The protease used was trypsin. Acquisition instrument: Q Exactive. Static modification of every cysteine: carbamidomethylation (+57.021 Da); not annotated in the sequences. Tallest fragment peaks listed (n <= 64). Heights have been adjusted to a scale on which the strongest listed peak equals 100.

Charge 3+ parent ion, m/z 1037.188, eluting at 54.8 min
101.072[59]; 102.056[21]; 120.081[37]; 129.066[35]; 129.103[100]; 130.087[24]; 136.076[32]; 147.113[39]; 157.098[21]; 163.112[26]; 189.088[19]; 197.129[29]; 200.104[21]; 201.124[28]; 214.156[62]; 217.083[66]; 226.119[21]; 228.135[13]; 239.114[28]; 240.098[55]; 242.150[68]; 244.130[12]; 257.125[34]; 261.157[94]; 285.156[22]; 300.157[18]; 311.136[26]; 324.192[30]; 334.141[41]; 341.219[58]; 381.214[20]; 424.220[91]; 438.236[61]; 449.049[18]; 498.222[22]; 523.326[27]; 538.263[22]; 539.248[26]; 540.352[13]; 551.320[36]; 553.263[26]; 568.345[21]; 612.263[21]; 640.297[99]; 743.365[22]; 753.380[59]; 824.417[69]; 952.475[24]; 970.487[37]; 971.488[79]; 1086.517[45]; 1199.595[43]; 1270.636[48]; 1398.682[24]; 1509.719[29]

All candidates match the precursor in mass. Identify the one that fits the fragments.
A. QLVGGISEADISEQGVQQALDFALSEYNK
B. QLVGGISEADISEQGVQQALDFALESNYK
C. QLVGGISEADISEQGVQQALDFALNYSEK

The answer is A. For the b and y ions, the match counts are 16 for A, 14 for B and 13 for C.

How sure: 99%
Interpreted peaks:
147.113: y1
261.157: y2
424.220: y3
553.263: y4
640.297: y5
753.380: y6
824.417: y7
971.488: y8
1086.517: y9
1199.595: y10
1270.636: y11
1398.682: y12
242.150: b2
341.219: b3
568.345: b6
970.487: b10
129.103: y1-H2O
130.087: y1-NH3
244.130: y2-NH3
1509.719: y13-NH3
324.192: b3-NH3
381.214: b4-NH3
438.236: b5-NH3
551.320: b6-NH3
952.475: b10-H2O
101.072: a1
214.156: a2
540.352: a6
157.098: internal VG
189.088: internal SE-CO
200.104: internal QA
201.124: internal IS
217.083: internal SE
228.135: internal VQ
257.125: internal QQ
285.156: internal QGV
300.157: internal ADI
334.141: internal DFA
102.056: E immonium
120.081: F immonium
136.076: Y immonium